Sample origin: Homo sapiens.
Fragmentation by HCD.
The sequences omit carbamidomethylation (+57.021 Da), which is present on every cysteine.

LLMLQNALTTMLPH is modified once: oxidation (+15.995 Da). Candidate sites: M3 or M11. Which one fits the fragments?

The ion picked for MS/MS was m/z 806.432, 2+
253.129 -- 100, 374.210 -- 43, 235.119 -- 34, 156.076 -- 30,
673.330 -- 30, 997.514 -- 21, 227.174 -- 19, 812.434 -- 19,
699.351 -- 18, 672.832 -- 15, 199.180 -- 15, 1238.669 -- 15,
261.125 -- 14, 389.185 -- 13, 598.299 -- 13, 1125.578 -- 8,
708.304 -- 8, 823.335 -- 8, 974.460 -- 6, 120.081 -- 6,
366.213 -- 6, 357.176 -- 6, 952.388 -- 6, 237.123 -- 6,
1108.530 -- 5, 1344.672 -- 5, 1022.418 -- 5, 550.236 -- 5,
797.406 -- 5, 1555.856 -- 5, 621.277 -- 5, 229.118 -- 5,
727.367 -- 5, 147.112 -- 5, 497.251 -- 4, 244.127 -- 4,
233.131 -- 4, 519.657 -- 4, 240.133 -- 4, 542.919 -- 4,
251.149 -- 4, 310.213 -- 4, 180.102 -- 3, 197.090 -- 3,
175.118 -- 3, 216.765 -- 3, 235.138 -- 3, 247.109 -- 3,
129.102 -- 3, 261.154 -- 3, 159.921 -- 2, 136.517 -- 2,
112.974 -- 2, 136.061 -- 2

Ion(s) b3 at 374.210, y7 at 812.434 and y9 at 997.514: match for M3, no match for M11. The modification is on M3: LLM[Oxidation]LQNALTTMLPH.

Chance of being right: 99%
What each peak is:
* 156.076 = y1
* 253.129 = y2
* 366.213 = y3
* 497.251 = y4
* 598.299 = y5
* 699.351 = y6
* 812.434 = y7
* 997.514 = y9
* 1125.578 = y10
* 1238.669 = y11
* 227.174 = b2
* 374.210 = b3
* 235.119 = y2-H2O
* 1108.530 = y10-NH3
* 310.213 = b3-CH4SO
* 199.180 = a2
* 233.131 = LM[Oxidation]-CO internal
* 261.125 = LM[Oxidation] internal
* 389.185 = M[Oxidation]LQ internal